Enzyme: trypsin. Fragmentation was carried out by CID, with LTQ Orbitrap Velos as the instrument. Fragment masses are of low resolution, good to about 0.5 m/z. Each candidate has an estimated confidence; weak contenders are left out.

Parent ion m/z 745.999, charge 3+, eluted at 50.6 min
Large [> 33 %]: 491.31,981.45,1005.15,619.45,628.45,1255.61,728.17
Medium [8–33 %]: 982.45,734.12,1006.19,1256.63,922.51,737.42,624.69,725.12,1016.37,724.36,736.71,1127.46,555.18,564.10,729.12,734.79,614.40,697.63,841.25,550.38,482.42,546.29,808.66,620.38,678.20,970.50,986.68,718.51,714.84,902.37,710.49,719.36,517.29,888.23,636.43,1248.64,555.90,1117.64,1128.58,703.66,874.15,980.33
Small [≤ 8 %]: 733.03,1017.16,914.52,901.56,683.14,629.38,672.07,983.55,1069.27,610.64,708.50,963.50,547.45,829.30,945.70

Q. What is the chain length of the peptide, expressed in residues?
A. It contains 19 residues.

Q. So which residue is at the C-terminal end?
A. It is lysine (K).

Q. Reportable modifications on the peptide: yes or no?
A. Yes, list oxidation on M12.

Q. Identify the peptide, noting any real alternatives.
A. GATYYTHWFQPM[Oxidation]TGMTAEK [99%]

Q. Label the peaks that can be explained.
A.
y9^2 491.31
y9 981.45
b10-18^2 619.45
b10^2 628.45
b10 1255.61
y9 13C 982.45
y15^2 922.51
y7 737.42
b9 1127.46
y14^2 841.25
y6 636.43
b9 13C 1128.58
y17^3 703.66
b14^2 829.30
b16^2 945.70

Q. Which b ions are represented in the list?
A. b9, b10, b14 and b16.

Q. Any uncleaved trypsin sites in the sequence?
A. Zero missed sites.